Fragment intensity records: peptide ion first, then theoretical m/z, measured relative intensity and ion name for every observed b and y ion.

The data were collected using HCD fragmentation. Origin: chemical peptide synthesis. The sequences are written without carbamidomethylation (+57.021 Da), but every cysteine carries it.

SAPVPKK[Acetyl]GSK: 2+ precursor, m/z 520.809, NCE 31
ion 882.541: 25 (y8)
ion 785.488: 6 (y7)
ion 686.420: 100 (y6)
ion 589.367: 2 (y5)
ion 477.293: 8 (y9^2+)
ion 461.272: 5 (y4)
ion 441.774: 85 (y8^2+)
ion 393.248: 2 (y7^2+)
ion 355.198: 4 (b4)
ion 343.713: 16 (y6^2+)
ion 256.129: 14 (b3)
ion 159.076: 10 (b2)
ion 147.113: 4 (y1)

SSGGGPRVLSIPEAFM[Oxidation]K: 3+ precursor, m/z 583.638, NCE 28
ion 1011.558: 37 (b11)
ion 938.465: 5 (y8)
ion 898.474: 42 (b10)
ion 851.433: 2 (y7)
ion 831.438: 7 (y16^2+)
ion 811.442: 7 (b9)
ion 787.922: 46 (y15^2+)
ion 759.411: 6 (y14^2+)
ion 738.349: 99 (y6)
ion 730.900: 3 (y13^2+)
ion 702.389: 3 (y12^2+)
ion 698.358: 6 (b8)
ion 641.296: 9 (y5)
ion 599.290: 2 (b7)
ion 512.254: 14 (y4)
ion 506.283: 1 (b11^2+)
ion 449.741: 8 (b10^2+)
ion 426.220: 3 (y7^2+)
ion 406.225: 4 (b9^2+)
ion 369.678: 100 (y6^2+)
ion 349.683: 2 (b8^2+)
ion 294.148: 6 (y2)
ion 175.071: 17 (b2)
ion 147.113: 2 (y1)

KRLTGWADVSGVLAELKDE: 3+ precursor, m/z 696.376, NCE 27
ion 1274.647: 4 (y12)
ion 1270.690: 9 (b12)
ion 1171.622: 10 (b11)
ion 1159.620: 6 (y11)
ion 1114.600: 4 (b10)
ion 1060.552: 44 (y10)
ion 1027.568: 13 (b9)
ion 973.520: 31 (y9)
ion 970.534: 7 (b18^2+)
ion 928.500: 30 (b8)
ion 916.499: 12 (y8)
ion 913.020: 13 (b17^2+)
ion 848.973: 25 (b16^2+)
ion 817.430: 82 (y7)
ion 813.473: 12 (b7)
ion 792.431: 29 (b15^2+)
ion 742.436: 10 (b6)
ion 727.909: 26 (b14^2+)
ion 704.346: 89 (y6)
ion 692.391: 58 (b13^2+)
ion 635.849: 100 (b12^2+)
ion 633.309: 39 (y5)
ion 586.315: 53 (b11^2+)
ion 580.314: 4 (y11^2+)
ion 557.804: 38 (b10^2+)
ion 556.357: 3 (b5)
ion 530.780: 3 (y10^2+)
ion 514.288: 62 (b9^2+)
ion 504.266: 32 (y4)
ion 499.335: 3 (b4)
ion 487.264: 2 (y9^2+)
ion 464.754: 76 (b8^2+)
ion 409.219: 10 (y7^2+)
ion 407.240: 12 (b7^2+)
ion 391.182: 34 (y3)
ion 371.722: 7 (b6^2+)
ion 263.087: 18 (y2)
ion 148.060: 18 (y1)

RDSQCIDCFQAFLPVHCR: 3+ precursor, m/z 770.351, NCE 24
ion 1641.715: 6 (b13)
ion 1528.631: 6 (b12)
ion 1381.562: 9 (b11)
ion 1310.525: 6 (b10)
ion 1182.467: 9 (b9)
ion 1127.578: 9 (y9)
ion 1035.398: 11 (b8)
ion 999.519: 23 (y8)
ion 928.482: 31 (y7)
ion 875.368: 11 (b7)
ion 821.361: 6 (b13^2+)
ion 781.414: 26 (y6)
ion 764.819: 17 (b12^2+)
ion 760.341: 14 (b6)
ion 717.842: 6 (y11^2+)
ion 691.285: 51 (b11^2+)
ion 668.330: 100 (y5)
ion 655.766: 20 (b10^2+)
ion 647.257: 6 (b5)
ion 591.737: 6 (b9^2+)
ion 500.263: 6 (y8^2+)
ion 487.226: 6 (b4)
ion 472.209: 6 (y3)
ion 464.745: 9 (y7^2+)
ion 438.187: 3 (b7^2+)
ion 391.211: 9 (y6^2+)
ion 335.150: 6 (y2)
ion 334.668: 23 (y5^2+)
ion 175.119: 3 (y1)

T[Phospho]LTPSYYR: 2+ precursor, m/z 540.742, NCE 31
ion 899.462: 2 (y7)
ion 786.378: 18 (y6)
ion 685.330: 100 (y5)
ion 588.278: 47 (y4)
ion 501.246: 8 (y3)
ion 396.153: 3 (b3)
ion 393.693: 3 (y6^2+)
ion 343.169: 16 (y5^2+)
ion 338.182: 6 (y2)
ion 295.105: 10 (b2)
ion 175.119: 11 (y1)

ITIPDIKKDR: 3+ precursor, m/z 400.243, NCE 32
ion 871.500: 44 (y7)
ion 774.447: 20 (y6)
ion 659.420: 22 (y5)
ion 546.336: 23 (y4)
ion 543.319: 2 (y9^2+)
ion 492.795: 5 (y8^2+)
ion 436.253: 100 (y7^2+)
ion 418.241: 17 (y3)
ion 387.727: 8 (y6^2+)
ion 330.214: 14 (y5^2+)
ion 290.146: 4 (y2)
ion 273.672: 2 (y4^2+)
ion 215.139: 11 (b2)
ion 175.119: 17 (y1)